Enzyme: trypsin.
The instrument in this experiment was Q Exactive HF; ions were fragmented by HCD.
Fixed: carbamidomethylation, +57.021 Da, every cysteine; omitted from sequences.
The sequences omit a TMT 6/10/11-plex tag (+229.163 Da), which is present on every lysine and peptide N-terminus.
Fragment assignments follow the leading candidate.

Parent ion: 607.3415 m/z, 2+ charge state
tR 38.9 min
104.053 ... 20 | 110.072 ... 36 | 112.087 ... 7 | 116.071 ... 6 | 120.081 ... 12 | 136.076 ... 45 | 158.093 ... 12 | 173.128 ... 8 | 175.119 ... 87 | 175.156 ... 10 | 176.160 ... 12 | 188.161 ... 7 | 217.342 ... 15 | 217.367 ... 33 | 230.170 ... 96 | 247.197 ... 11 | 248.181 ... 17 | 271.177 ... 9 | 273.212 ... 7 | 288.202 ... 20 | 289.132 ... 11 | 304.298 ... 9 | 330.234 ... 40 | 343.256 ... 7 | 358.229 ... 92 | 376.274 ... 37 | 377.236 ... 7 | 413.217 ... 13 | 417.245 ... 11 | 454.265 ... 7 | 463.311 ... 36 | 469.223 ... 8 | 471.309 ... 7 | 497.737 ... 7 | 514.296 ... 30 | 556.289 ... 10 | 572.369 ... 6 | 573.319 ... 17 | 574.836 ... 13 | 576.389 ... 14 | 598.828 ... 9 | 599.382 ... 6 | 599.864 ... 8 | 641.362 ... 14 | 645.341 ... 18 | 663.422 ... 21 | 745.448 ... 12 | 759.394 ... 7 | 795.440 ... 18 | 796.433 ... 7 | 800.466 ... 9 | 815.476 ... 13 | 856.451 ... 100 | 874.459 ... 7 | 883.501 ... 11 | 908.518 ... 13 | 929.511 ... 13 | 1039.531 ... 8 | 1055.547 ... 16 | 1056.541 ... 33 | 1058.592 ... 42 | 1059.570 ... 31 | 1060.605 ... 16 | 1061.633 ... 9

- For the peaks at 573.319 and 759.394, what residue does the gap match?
  That is a gap of 186.075, so it matches tryptophan (W) (residue mass 186.079).

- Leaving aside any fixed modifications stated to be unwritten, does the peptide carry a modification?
  No modifications to list.

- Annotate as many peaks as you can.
  175.12: y1 +R; 573.32: y5; 759.39: y6 +W; 856.45: y7 +P; 358.23: b1 +Q; 641.36: b3 +PW; 795.44: b5 +PG; 908.52: b6 +I; 158.09: y1-17; 289.13: y2-17; 556.29: y5-17; 330.23: a1; 598.83: prec-17(2+); 104.05: Imm-M; 112.09: Imm-R-17; 230.17: tag ion

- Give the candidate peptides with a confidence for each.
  {"QPWPGIMR": "99%"}

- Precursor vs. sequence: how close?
  The deviation from the calculated m/z of 607.3393 is +3.6 ppm.

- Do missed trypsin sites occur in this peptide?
  There are none.

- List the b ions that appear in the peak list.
  b1, b3, b5 and b6.

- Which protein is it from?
  Propionate--CoA ligase (Acss2, A0A8I6GJ11), residues 547 to 554.